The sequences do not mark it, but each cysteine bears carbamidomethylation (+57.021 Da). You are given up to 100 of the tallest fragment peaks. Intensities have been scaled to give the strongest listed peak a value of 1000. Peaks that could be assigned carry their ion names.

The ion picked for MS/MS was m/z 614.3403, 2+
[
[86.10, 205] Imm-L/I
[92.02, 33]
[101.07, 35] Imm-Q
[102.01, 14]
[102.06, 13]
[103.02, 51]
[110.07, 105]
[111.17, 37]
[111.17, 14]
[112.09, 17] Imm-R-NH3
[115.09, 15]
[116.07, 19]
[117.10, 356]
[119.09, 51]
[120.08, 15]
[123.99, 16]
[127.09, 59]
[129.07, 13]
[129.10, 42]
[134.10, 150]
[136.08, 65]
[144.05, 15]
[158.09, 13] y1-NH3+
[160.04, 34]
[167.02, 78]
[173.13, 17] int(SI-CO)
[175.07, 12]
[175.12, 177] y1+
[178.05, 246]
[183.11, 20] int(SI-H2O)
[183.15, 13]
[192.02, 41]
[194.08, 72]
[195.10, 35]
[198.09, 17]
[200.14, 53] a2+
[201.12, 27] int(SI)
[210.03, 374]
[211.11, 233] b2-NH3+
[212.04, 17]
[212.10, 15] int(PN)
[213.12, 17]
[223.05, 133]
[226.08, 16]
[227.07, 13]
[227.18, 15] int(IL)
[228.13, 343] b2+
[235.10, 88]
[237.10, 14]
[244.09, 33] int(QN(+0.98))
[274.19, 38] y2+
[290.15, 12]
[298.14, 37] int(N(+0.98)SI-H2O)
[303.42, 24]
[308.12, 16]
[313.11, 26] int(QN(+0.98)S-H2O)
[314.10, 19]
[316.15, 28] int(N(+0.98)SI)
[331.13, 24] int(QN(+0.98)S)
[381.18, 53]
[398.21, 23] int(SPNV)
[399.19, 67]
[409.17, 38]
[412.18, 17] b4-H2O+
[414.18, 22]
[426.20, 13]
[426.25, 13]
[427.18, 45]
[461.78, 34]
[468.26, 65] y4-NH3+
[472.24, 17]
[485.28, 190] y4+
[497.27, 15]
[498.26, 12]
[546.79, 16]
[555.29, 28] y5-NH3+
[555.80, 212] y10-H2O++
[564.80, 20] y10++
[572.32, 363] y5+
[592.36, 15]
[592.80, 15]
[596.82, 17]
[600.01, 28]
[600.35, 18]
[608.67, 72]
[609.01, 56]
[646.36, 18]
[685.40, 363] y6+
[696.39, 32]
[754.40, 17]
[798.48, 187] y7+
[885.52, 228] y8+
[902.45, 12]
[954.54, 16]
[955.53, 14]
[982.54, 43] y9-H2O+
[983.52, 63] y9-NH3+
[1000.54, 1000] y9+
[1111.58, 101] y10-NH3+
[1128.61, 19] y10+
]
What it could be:
- VQN(+0.98)SILSPNVR | secure
Mods: deamidation on N3
Precursor error: +3.4 ppm
Intensity explained: 58%
Bond coverage: 9 of 10
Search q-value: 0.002
From protein: Glucose-1-phosphate adenylyltransferase (glgC, A0A0S4KXV4)
Residues: 327-337
Precursor neutral mass: 1226.666 Da
Residues whose order the peaks leave open: P8-N9

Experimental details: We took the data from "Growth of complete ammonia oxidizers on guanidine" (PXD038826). The sample comes from Candidatus Nitrospira inopinata. Enzymatic digestion was performed using trypsin. For these measurements the instrument was Q Exactive HF and fragmentation was done by HCD.